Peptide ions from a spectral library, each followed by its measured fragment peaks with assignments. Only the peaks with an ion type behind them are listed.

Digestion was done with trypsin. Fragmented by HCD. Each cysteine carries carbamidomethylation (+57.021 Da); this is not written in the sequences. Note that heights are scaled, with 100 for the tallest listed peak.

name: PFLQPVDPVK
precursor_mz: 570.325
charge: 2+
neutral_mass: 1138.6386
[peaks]
101.071 : 18 immonium Q
120.081 : 70 immonium F
129.102 : 36 y1-H2O
130.086 : 24 y1-NH3
147.113 : 47 y1
169.133 : 16 int(PV-CO)
197.129 : 15 int(PV)
217.133 : 89 a2
226.118 : 15 int(QP)
233.164 : 10 int(FL-CO)
242.150 : 12 int(LQ)
245.128 : 100 b2
246.181 : 12 y2
261.159 : 9 int(FL)
312.154 : 20 int(PVD)
343.234 : 81 y3
358.212 : 31 b3
458.266 : 18 y4
486.271 : 29 b4
654.381 : 90 y6
764.425 : 11 y7-H2O
765.415 : 30 y7-NH3
797.424 : 15 b7
895.525 : 47 y8
1042.588 : 23 y9
Assignment confidence: secure

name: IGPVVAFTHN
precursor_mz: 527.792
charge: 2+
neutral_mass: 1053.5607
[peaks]
110.072 : 41 immonium H
120.081 : 99 immonium F
143.118 : 10 a2
171.113 : 16 b2
254.150 : 59 int(GPV)
268.165 : 11 b3
270.119 : 57 y2
296.197 : 15 int(PVV)
339.240 : 23 a4
353.218 : 11 int(GPVV)
367.234 : 34 b4
371.166 : 22 y3
442.733 : 25 y8++
457.217 : 12 int(AFTH)
518.231 : 29 y4
589.271 : 74 y5
688.340 : 100 y6
787.411 : 33 y7
941.485 : 25 y9
Assignment confidence: probable

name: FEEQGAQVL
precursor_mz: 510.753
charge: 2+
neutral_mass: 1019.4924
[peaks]
101.071 : 33 immonium Q
120.081 : 100 immonium F
132.102 : 50 y1
213.160 : 23 y2-H2O
231.171 : 28 y2
249.123 : 27 a2
257.125 : 18 int(QGA)
277.118 : 31 b2
406.159 : 9 b3
534.224 : 12 b4
591.242 : 20 b5
662.279 : 15 b6
790.338 : 10 b7
Assignment confidence: secure